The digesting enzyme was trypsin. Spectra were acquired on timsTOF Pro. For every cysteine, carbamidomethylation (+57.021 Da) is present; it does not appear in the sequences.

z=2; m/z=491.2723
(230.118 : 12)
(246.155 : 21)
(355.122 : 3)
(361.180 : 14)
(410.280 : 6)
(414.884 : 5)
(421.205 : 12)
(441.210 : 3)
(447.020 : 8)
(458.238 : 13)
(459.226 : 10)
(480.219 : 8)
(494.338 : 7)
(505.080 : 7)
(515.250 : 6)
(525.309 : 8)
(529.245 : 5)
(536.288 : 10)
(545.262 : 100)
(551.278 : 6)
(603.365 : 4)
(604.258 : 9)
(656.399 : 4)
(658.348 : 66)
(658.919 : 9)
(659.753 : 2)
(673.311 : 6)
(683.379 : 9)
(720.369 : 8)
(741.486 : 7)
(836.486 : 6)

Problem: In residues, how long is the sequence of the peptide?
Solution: Residues: 9.

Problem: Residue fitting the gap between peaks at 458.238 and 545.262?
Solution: The residue mass of serine (S) is 87.032, which matches the gap of 87.024.

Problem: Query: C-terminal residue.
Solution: R = arginine.

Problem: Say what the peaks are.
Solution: y5 = 545.262, y6 = 658.348, y2 = 246.155, y3 = 361.180, y4 = 458.238, y4-NH3 = 441.210

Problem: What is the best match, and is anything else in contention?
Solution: [Gln->pyro-Glu]-QLVLSPDAR, 99%

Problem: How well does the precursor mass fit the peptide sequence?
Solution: Referenced to the computed m/z of 491.2718, the error is +1.0 ppm.

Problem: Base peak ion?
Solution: Assignment for m/z 545.262: y5, i.e. the last 5 residues (SPDAR), charge 1+.

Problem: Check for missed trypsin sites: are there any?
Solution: Zero missed sites.